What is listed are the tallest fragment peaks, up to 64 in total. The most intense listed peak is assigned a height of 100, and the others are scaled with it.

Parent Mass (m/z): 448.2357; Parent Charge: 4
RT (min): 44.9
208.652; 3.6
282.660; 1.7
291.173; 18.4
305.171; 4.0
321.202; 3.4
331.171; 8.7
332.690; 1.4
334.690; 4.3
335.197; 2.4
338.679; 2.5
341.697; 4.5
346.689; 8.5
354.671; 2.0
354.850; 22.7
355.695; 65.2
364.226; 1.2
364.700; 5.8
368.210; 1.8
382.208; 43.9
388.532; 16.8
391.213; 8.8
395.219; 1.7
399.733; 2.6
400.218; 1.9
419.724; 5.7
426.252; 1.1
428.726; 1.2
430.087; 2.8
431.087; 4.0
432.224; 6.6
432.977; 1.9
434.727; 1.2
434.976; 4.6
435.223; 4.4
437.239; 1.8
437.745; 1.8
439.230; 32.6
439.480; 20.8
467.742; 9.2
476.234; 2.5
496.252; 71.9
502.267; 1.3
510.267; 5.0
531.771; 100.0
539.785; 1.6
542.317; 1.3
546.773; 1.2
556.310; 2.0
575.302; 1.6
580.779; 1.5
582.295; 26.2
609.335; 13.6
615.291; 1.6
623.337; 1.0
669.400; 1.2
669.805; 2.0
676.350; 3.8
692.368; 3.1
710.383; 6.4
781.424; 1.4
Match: EGVKNVTAGANSMDIKR
Confidence: 90%
Molecular formula: C73H128N24O26S; Theoretical neutral mass: 1788.9152 Da; Precursor error: -0.9 ppm; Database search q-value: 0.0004; Order taken from the database: E1-V3, K4-V6, N11-D14, I15-R17
Peak identities: {"208.652": "y3++", "432.224": "y7++", "467.742": "y8++", "496.252": "y9++", "331.171": "y9+++", "531.771": "y10++", "354.850": "y10+++", "582.295": "y11++", "388.532": "y11+++", "502.267": "y14+++", "364.700": "b7++", "400.218": "b8++", "428.726": "b9++", "510.267": "b5-H2O+", "609.335": "b6-H2O+", "305.171": "b6-H2O++", "710.383": "b7-H2O+", "355.695": "b7-H2O++", "781.424": "b8-H2O+", "391.213": "b8-H2O++", "419.724": "b9-H2O++"}

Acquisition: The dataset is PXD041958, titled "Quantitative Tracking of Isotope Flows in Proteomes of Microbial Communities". Protease for the digest: trypsin. Acquisition: CID on LTQ Orbitrap Velos.